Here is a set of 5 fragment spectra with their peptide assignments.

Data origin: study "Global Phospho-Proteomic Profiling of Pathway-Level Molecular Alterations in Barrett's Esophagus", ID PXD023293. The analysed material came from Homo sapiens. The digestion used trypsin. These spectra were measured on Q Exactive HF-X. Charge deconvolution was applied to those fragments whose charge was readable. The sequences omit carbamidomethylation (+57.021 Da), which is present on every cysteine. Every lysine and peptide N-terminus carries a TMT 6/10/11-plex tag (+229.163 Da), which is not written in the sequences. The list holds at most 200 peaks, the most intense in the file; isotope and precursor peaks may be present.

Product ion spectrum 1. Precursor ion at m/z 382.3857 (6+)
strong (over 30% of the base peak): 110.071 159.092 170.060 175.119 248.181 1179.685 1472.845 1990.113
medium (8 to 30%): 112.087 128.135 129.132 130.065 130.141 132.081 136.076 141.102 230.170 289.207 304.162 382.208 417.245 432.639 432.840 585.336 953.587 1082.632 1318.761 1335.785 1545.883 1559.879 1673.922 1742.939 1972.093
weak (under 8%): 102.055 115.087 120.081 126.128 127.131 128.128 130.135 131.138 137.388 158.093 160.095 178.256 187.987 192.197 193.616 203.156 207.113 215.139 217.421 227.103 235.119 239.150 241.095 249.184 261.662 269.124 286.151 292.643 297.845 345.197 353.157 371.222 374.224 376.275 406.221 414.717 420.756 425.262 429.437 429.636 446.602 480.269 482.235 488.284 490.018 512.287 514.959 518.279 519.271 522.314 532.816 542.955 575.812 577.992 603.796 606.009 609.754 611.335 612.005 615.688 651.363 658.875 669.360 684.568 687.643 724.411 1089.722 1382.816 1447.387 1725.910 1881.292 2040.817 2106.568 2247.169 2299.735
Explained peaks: {"159.09": "imm(W)", "1179.69": "y10+", "1472.85": "y12+", "175.12": "y1+", "110.07": "imm(H)", "585.34": "y5+", "230.17": "intact tag", "1742.94": "y15-H2O+", "953.59": "y8+", "130.14": "reporter ion", "129.13": "reporter ion", "128.14": "reporter ion", "1559.88": "y13+", "1335.79": "y11+", "304.16": "y2+", "112.09": "imm(R-NH3)", "417.25": "y3+", "1673.92": "y14+", "1318.76": "y11-NH3+", "1082.63": "y9+", "227.10": "int PE", "158.09": "y1-NH3+", "488.28": "y4+", "420.76": "y7++", "130.14": "reporter ion", "532.82": "y9-H2O++", "126.13": "reporter ion", "131.14": "reporter ion", "127.13": "reporter ion", "160.10": "imm(W) isotope", "724.41": "y6-NH3+", "286.15": "y2-H2O+", "371.22": "y6++", "102.06": "imm(E)", "128.13": "reporter ion"}
Candidate peptides:
1. LWSNSHRPELVRPALER [99%]

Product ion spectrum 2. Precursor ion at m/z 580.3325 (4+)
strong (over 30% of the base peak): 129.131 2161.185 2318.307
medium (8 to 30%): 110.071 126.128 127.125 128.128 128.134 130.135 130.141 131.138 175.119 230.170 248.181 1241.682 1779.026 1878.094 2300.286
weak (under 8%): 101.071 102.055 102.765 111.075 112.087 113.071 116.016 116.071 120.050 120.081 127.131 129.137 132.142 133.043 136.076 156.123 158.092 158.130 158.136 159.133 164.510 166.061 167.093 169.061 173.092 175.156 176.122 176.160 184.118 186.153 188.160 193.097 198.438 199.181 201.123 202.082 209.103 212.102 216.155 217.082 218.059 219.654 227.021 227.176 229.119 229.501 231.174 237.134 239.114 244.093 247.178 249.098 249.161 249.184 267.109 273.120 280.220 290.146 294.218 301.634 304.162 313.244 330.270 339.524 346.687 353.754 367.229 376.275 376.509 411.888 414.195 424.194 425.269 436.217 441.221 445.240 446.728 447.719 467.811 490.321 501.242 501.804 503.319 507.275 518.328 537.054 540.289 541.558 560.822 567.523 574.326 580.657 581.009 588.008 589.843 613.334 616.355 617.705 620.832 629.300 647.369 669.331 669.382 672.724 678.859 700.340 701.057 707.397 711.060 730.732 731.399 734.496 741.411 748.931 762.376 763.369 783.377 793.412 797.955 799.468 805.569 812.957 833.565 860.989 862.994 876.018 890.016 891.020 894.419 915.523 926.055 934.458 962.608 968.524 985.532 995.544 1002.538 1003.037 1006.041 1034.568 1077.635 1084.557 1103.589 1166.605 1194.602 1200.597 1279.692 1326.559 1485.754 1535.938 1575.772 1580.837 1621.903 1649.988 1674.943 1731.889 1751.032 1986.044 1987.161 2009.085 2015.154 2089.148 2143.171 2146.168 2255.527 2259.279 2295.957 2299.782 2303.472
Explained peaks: {"2318.31": "parent+", "129.13": "reporter ion", "130.14": "reporter ion", "175.12": "y1+", "131.14": "reporter ion", "1779.03": "b9+", "110.07": "imm(H)", "230.17": "intact tag", "126.13": "reporter ion", "127.13": "reporter ion", "128.13": "reporter ion", "128.13": "reporter ion", "130.14": "reporter ion", "1241.68": "y8+", "1878.09": "b10+", "127.13": "reporter ion", "1077.64": "b5+", "129.14": "reporter ion", "1751.03": "a9+", "1485.75": "y10+", "734.50": "b2+", "962.61": "b4+", "1731.89": "y12+", "805.57": "a3+", "540.29": "y4+", "1535.94": "b7+", "102.06": "imm(E)", "1987.16": "a11+", "304.16": "y2+", "1649.99": "b8+", "294.22": "b1++", "441.22": "y3+", "120.08": "imm(F)", "158.09": "y1-NH3+", "783.38": "y6+", "231.17": "intact tag isotope", "833.57": "b3+", "112.09": "imm(R-NH3)", "2015.15": "b11+", "111.08": "imm(H) isotope", "669.33": "y5+", "678.86": "y9++", "176.12": "y1+ isotope", "424.19": "y3-NH3+", "589.84": "b6++", "890.02": "b9++", "132.14": "reporter ion isotope"}
Candidate peptides:
1. KFVEDTKNEVHER [99%]

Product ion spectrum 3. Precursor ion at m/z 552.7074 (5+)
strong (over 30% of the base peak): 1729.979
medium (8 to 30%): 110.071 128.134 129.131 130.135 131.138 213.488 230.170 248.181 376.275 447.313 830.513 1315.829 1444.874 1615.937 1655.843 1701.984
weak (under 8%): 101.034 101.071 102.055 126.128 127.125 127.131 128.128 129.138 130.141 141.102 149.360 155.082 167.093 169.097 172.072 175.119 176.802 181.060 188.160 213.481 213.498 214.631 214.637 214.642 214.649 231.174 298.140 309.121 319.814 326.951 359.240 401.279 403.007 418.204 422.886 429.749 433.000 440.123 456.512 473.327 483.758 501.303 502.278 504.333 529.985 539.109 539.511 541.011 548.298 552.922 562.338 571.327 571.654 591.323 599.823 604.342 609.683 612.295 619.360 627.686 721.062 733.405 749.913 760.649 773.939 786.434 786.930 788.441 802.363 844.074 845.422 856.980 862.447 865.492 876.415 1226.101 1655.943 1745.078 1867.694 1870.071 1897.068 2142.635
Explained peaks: {"1729.98": "b11+", "1615.94": "b10+", "1701.98": "a11+", "447.31": "y2+", "130.14": "reporter ion", "131.14": "reporter ion", "230.17": "intact tag", "1315.83": "b7+", "830.51": "b4+", "128.13": "reporter ion", "1444.87": "b8+", "129.13": "reporter ion", "376.28": "y1+", "501.30": "b9+++", "130.14": "reporter ion", "733.41": "y5+", "128.13": "reporter ion", "619.36": "y4+", "609.68": "b12+++", "129.14": "reporter ion", "562.34": "y3+", "127.13": "reporter ion", "126.13": "reporter ion", "102.06": "imm(E)", "845.42": "y6-NH3+", "856.98": "b11-NH3++", "865.49": "b11++", "862.45": "y6+", "172.07": "int GN", "169.10": "int PA", "141.10": "int PA-CO", "298.14": "int PAE", "231.17": "intact tag isotope", "127.13": "reporter ion"}
Candidate peptides:
1. GKADAGKEGNNPAENGDAK [99%]

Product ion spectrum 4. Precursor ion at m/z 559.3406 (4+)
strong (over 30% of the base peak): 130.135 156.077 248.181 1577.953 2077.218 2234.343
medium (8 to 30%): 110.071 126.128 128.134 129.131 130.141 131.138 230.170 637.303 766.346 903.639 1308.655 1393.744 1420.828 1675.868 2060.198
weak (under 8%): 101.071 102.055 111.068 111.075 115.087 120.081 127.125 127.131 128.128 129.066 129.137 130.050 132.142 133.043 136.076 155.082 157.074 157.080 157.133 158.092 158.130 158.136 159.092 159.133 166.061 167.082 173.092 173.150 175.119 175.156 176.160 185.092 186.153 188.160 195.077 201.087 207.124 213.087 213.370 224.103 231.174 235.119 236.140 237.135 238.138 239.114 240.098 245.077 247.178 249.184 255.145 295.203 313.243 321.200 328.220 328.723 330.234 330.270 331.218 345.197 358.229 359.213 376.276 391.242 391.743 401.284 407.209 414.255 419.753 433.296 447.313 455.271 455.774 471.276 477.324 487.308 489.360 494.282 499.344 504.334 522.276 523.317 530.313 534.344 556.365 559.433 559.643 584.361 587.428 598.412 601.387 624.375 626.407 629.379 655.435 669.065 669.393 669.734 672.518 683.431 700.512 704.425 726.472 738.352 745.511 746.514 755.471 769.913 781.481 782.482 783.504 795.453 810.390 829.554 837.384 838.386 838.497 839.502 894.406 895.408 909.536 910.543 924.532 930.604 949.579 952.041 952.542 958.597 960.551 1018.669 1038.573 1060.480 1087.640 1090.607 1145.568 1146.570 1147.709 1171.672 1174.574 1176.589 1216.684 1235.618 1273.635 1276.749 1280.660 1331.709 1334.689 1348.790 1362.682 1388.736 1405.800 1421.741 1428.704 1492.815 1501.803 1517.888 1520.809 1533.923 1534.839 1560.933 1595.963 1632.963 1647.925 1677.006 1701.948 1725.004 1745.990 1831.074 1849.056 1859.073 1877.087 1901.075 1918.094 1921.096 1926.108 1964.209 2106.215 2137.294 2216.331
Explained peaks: {"2234.34": "parent+", "130.14": "reporter ion", "129.13": "reporter ion", "131.14": "reporter ion", "230.17": "intact tag", "128.13": "reporter ion", "130.14": "reporter ion", "126.13": "reporter ion", "903.64": "y4+", "1331.71": "b7+", "127.13": "reporter ion", "128.13": "reporter ion", "127.13": "reporter ion", "129.14": "reporter ion", "376.28": "y1+", "102.06": "imm(E)", "829.55": "b3+", "1405.80": "y8+", "587.43": "b1+", "1087.64": "b5+", "489.36": "y2+", "1647.93": "y10+", "958.60": "b4+", "672.52": "a2+", "231.17": "intact tag isotope", "1216.68": "b6+", "1276.75": "y7+", "1534.84": "y9+", "930.60": "a4+", "1745.99": "b9+", "700.51": "b2+", "1147.71": "y6+", "1859.07": "b10+", "1831.07": "a10+", "1018.67": "y5+", "132.14": "reporter ion isotope", "1388.74": "b8+"}
Candidate peptides:
1. KLEEEEDGKLK [90%]

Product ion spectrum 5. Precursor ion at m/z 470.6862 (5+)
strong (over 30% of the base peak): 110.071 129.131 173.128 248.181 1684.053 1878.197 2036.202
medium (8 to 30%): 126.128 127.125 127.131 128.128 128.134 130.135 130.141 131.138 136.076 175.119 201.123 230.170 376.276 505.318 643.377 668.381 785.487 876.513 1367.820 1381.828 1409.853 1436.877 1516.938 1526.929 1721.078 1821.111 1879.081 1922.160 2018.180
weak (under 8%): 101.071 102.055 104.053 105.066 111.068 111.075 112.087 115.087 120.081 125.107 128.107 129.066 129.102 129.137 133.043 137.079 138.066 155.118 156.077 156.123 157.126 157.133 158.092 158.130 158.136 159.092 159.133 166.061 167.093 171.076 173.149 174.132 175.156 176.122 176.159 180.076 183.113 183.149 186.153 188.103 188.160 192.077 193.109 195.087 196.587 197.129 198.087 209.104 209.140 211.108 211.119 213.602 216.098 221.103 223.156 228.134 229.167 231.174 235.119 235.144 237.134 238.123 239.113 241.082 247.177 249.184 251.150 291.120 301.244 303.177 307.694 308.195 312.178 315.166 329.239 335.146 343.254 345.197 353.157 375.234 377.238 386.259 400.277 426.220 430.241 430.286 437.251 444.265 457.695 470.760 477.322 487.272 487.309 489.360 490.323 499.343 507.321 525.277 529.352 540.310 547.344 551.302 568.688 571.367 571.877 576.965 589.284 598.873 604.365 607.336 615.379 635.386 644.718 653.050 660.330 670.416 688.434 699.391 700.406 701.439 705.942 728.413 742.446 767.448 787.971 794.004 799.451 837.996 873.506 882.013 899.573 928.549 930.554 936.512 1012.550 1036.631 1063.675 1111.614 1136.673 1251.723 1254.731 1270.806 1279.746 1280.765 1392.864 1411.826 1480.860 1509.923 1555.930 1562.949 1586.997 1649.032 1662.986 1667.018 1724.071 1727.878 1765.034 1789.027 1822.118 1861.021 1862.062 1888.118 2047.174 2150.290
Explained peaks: {"110.07": "imm(H)", "129.13": "reporter ion", "230.17": "intact tag", "128.13": "reporter ion", "130.14": "reporter ion", "175.12": "y1+", "1436.88": "y11-H2O+", "130.14": "reporter ion", "127.13": "reporter ion", "131.14": "reporter ion", "128.13": "reporter ion", "785.49": "y7+", "127.13": "reporter ion", "126.13": "reporter ion", "129.14": "reporter ion", "430.29": "b2+", "343.25": "b1+", "101.07": "imm(Q)", "375.23": "y3+", "231.17": "intact tag isotope", "111.08": "imm(H) isotope", "158.09": "y1-NH3+", "1270.81": "y9+", "1789.03": "y14-H2O+", "571.88": "y8++", "540.31": "b8++", "112.09": "imm(R-NH3)", "176.12": "y1+ isotope", "688.43": "y6+", "787.97": "y12-NH3++", "838.00": "y13-H2O++"}
Candidate peptides:
1. LSINTHPSQKPLSITVR [90%]